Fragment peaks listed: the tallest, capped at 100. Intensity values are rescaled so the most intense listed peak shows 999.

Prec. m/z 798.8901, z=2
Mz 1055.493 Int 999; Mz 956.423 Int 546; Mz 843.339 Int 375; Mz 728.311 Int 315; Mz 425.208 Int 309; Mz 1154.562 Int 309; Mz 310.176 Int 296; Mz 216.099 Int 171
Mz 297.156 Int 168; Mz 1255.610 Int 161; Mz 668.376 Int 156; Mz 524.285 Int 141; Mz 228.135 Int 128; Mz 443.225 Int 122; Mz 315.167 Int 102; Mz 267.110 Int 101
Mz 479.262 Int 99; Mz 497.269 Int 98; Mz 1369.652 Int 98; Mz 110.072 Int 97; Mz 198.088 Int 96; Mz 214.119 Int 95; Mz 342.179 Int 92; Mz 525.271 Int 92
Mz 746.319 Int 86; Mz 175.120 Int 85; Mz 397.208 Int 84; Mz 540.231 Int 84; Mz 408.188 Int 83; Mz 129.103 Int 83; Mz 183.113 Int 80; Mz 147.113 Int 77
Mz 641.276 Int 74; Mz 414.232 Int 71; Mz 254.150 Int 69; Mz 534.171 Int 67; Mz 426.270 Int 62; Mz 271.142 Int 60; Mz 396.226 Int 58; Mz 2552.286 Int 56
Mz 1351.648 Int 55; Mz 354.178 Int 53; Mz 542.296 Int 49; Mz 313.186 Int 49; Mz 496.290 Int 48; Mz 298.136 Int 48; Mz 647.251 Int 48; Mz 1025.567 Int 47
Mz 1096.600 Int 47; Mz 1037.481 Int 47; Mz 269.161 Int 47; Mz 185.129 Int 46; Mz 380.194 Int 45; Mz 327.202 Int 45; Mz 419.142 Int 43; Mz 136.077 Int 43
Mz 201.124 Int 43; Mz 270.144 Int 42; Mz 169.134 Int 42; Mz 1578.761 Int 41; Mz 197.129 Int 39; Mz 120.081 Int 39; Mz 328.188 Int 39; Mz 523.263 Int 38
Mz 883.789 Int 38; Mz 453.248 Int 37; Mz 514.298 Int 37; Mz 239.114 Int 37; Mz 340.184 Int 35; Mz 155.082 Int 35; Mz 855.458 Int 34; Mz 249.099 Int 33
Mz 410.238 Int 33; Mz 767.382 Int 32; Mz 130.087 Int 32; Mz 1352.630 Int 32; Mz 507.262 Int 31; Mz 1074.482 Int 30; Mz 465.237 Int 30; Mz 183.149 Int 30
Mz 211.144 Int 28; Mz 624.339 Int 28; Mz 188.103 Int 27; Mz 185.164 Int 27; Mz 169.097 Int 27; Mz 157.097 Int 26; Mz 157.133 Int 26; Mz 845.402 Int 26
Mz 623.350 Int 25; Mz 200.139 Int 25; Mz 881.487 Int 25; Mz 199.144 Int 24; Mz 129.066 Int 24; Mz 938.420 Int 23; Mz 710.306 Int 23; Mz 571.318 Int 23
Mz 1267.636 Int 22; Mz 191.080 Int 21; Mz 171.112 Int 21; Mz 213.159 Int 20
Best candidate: AGVNTVVIDSTDDYK
Est. probability: 0.99
Theoretical neutral mass: 1595.7679 Da | Error: -1.4 ppm | Bonds covered: 13 of 14 | From protein: 1-pyrroline-5-carboxylate dehydrogenase (rocA2, A0ABY3Z2W0) | Order not fixed by the main ion series: A1-G2
Explained peaks:
147.11 y1
310.18 y2
425.21 y3
540.23 y4
641.28 y5
728.31 y6
843.34 y7
956.42 y8
1055.49 y9
1154.56 y10
1255.61 y11
1369.65 y12
129.07 b2
228.14 b3
342.18 b4
443.23 b5
542.30 b6
129.10 y1-H2O
130.09 y1-NH3
710.31 y6-H2O
938.42 y8-H2O
1037.48 y9-H2O
1351.65 y12-H2O
1352.63 y12-NH3
524.29 b6-H2O
525.27 b6-NH3
623.35 b7-H2O
624.34 b7-NH3
200.14 a3
514.30 a6
157.10 int(GV)
183.11 int(TV-H2O)
185.16 int(VI-CO)
188.10 int(NT-CO)
198.09 int(NT-H2O)
199.14 int(VV)
201.12 int(TV)
213.16 int(VI)
214.12 int(VN)
216.10 int(NT)
271.14 int(GVN)
297.16 int(VNT-H2O)
315.17 int(VNT)
328.19 int(VID)
419.14 int(DSTD)
136.08 immonium Y

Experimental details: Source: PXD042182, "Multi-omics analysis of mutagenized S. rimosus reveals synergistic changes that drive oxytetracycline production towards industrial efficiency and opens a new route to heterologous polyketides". Material from Streptomyces rimosus subsp. rimosus was analysed. Experimental condition: material: cells. The enzyme used for digestion was trypsin. Measurements were performed with Q Exactive HF as the instrument. Fragment peaks have been charge-reduced to 1+ wherever their charge could be determined.